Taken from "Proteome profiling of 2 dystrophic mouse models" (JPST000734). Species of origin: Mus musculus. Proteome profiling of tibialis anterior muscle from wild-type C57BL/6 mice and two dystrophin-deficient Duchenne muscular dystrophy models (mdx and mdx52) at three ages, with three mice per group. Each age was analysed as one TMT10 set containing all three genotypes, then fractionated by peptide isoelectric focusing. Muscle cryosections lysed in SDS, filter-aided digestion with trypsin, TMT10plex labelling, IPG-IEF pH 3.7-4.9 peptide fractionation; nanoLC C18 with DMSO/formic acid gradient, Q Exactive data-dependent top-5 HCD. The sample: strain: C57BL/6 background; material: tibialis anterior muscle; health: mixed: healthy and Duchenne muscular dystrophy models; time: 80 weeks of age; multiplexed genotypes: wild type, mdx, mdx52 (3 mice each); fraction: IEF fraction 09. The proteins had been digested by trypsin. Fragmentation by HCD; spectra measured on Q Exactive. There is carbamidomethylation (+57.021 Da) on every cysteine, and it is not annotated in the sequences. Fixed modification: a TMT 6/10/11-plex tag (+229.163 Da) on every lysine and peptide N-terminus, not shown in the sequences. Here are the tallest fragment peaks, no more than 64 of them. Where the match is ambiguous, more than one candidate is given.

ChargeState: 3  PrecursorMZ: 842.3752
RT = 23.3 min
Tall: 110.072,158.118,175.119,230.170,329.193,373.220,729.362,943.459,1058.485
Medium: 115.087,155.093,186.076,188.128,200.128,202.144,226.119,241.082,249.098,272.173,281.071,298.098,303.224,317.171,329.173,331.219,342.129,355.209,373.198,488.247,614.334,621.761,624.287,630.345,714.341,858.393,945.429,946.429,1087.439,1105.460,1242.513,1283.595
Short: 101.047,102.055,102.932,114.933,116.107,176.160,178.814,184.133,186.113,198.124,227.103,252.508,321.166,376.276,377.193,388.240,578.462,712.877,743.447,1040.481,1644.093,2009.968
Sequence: TGPEDVDDPQHCSGSPEDTPR
Est. probability: 99%
PTMs: only the fixed ones; Formula: C99[13C]4H158N29[15N]O42S; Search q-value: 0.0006
What each peak is:
- 175.119: y1
- 272.173: y2
- 373.220: y3
- 488.247: y4
- 714.341: y6
- 858.393: y8
- 945.429: y9
- 1105.460: y10
- 1242.513: y11
- 621.761: y11^2+
- 331.219: b1
- 388.240: b2
- 614.334: b4
- 729.362: b5
- 943.459: b7
- 1058.485: b8
- 1283.595: b10
- 355.209: y3-18
- 1087.439: y10-18
- 1040.481: b8-18
- 303.224: a1
- 198.124: int. PQ-28
- 226.119: int. PQ
- 227.103: int. PE
- 298.098: int. HC
- 342.129: int. PED
- 102.055: immonium E
- 110.072: immonium H
- 230.170: cleaved tag
- 946.429: y9 M+1